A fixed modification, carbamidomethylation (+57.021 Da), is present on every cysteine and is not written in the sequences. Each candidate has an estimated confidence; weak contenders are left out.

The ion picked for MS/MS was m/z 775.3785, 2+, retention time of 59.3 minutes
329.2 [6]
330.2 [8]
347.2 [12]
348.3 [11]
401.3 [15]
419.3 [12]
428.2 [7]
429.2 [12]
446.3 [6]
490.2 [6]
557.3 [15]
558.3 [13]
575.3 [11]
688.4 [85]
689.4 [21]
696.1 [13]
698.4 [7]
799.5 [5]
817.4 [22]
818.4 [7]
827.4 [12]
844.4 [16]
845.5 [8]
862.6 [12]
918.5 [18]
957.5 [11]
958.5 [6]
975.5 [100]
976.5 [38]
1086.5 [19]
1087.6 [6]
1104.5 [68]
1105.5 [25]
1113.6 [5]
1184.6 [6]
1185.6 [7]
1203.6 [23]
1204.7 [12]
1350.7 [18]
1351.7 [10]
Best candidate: QAFVEGTEPTAASNK - 99%
PTMs: none
Calculated mass: 1548.7420 Da
Precursor mass error: +0.3 ppm
Matched intensity: 89%
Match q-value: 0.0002
Observed mass: 1548.742 Da
Peak labels:
348.3 y3
419.3 y4
490.2 y5
688.4 y7
817.4 y8
918.5 y9
975.5 y10
1104.5 y11
1203.6 y12
1350.7 y13
347.2 b3
446.3 b4
575.3 b5
862.6 b8
401.3 y4-H2O
799.5 y8-H2O
957.5 y10-H2O
1086.5 y11-H2O
329.2 b3-H2O
428.2 b4-H2O
429.2 b4-NH3
557.3 b5-H2O
844.4 b8-H2O
1113.6 b11-H2O
1184.6 b12-H2O
689.4 y7 iso1
818.4 y8 iso1
976.5 y10 iso1
1105.5 y11 iso1
1204.7 y12 iso1
1351.7 y13 iso1

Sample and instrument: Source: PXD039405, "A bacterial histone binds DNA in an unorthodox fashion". The sample: organism: Bdellovibrio bacteriovorus; material: cells; extract: sucrose gradient top fraction (soluble cytosolic proteins); method: LTQ Orbitrap Velos, CID, 120 min stepped gradient. Protease used: trypsin. Tandem mass spectra were obtained by CID. Low-resolution MS/MS; allow 0.5 m/z on fragment masses.